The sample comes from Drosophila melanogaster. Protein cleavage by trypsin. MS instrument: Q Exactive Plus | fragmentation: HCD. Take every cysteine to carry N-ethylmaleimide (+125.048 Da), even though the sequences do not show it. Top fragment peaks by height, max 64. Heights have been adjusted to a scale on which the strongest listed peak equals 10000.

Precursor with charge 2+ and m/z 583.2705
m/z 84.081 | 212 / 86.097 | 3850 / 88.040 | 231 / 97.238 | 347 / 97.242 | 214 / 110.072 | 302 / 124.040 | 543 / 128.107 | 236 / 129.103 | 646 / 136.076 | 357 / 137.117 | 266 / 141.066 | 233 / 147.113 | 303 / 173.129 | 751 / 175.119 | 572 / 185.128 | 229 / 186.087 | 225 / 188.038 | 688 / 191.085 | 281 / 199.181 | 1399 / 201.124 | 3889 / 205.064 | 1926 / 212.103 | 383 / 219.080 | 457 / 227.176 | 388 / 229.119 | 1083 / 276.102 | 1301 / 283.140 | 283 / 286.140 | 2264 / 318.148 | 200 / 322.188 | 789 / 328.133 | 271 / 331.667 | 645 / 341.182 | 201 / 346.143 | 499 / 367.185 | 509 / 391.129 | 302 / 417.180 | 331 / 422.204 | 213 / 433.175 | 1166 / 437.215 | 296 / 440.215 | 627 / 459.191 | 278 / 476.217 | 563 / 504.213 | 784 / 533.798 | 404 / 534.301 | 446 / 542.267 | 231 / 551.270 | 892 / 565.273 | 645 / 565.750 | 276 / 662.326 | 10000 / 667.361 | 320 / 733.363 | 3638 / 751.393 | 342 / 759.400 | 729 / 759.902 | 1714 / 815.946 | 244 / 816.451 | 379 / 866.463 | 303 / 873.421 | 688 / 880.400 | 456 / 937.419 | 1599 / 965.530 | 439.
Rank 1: DLGM[Oxidation]APGGEFR
Certainty: 0.99
PTMs: oxidation on M4 | Precursor mass error: +2.6 ppm | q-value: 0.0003 | Source protein: RE12073p (Trabd, Q9VG01) | Location: 340-350 | Organism: Drosophila melanogaster
Marked peaks: L/I immonium 86.097; a1 88.040; y1 175.119; internal M[Oxidation]A-CO 191.085; a2 201.124; internal GM[Oxidation] 205.064; internal PGG 212.103; internal M[Oxidation]A 219.080; b2 229.119; internal GM[Oxidation]A 276.102; y5++ 283.140; b3 286.140; internal LGM[Oxidation] 318.148; y2 322.188; y6++ 331.667; y7++ 367.185; b4 433.175; b5-CH4SO 440.215; a5 476.217; b5 504.213; parent-CH4SO++ 551.270; y5 565.273; y6 662.326; y7 733.363; y9-CH4SO 873.421; y8 880.400; y9 937.419